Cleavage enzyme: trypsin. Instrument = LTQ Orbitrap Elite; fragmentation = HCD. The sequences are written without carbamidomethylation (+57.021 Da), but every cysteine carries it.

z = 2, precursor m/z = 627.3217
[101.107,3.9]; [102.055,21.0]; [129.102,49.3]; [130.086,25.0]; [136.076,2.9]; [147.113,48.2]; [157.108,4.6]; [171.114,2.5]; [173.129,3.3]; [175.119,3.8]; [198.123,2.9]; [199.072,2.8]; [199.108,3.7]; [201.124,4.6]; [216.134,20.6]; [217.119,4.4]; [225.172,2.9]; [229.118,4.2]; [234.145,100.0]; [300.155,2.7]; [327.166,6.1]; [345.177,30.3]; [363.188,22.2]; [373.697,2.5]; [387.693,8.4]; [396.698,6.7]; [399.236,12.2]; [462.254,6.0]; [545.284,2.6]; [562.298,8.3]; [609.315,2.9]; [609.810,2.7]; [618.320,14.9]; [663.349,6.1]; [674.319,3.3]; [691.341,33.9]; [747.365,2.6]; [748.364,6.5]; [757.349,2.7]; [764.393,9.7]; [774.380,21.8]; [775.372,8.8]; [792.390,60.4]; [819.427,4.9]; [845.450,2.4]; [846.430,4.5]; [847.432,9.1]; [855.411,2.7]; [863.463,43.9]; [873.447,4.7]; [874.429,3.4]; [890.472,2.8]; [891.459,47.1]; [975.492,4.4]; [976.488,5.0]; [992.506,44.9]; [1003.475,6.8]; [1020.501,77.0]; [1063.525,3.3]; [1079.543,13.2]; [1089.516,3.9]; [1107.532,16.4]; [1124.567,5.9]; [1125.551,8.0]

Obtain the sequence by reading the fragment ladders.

Precursor neutral mass is 1252.629 Da (m/z 627.3217, charge state 2+).

Reading the y ions from the C-terminus, with water plus a proton (19.018) as the start:
y1 147.113: +128.095 = K
y2 234.145: +87.032 = S
y3 363.188: +129.043 = E
y4 462.254: +99.066 = V
y? 855.411: +393.157 = an unassigned stretch
What remains between the final y ion and the whole peptide (MH+)? 398.23 = an unassigned stretch

We read the b series from the N-terminus, starting from a proton (1.007):
b? 399.236: +398.229 = an unassigned stretch
b? 562.298: +163.062 = Y
b? 691.341: +129.043 = E
b? 792.390: +101.049 = T
b? 891.459: +99.069 = V
b? 1020.501: +129.042 = E
b? 1107.532: +87.031 = S
Delta (MH+ - H2O - last b): 128.09 = K

Reading, N- to C-terminus: {398.229}YETVESK (unresolved stretches are given as masses).

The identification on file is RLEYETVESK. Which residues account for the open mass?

398.229 = RLE (calculated 398.228)
Calculated mass 1252.630 Da; observed 1252.629 Da.

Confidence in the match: very strong
Fragment matches: 101.107 [immonium K] | 102.055 [immonium E] | 129.102 [y(1)-H2O] | 130.086 [y(1)-NH3] | 136.076 [immonium Y] | 147.113 [y(1)] | 173.129 [int TV-CO] | 201.124 [int TV] | 216.134 [y(2)-H2O] | 217.119 [y(2)-NH3] | 229.118 [int VE] | 234.145 [y(2)] | 345.177 [y(3)-H2O] | 363.188 [y(3)] | 387.693 [b(6)-H2O^2+] | 396.698 [b(6)^2+] | 399.236 [b(3)] | 462.254 [y(4)] | 562.298 [b(4)] | 618.320 [precursor-H2O^2+] | 663.349 [a(5)] | 674.319 [b(5)-NH3] | 691.341 [b(5)] | 764.393 [a(6)] | 774.380 [b(6)-H2O] | 792.390 [b(6)] | 855.411 [y(7)] | 863.463 [a(7)] | 873.447 [b(7)-H2O] | 874.429 [b(7)-NH3] | 891.459 [b(7)] | 992.506 [a(8)] | 1003.475 [b(8)-NH3] | 1020.501 [b(8)] | 1079.543 [a(9)] | 1089.516 [b(9)-H2O] | 1107.532 [b(9)]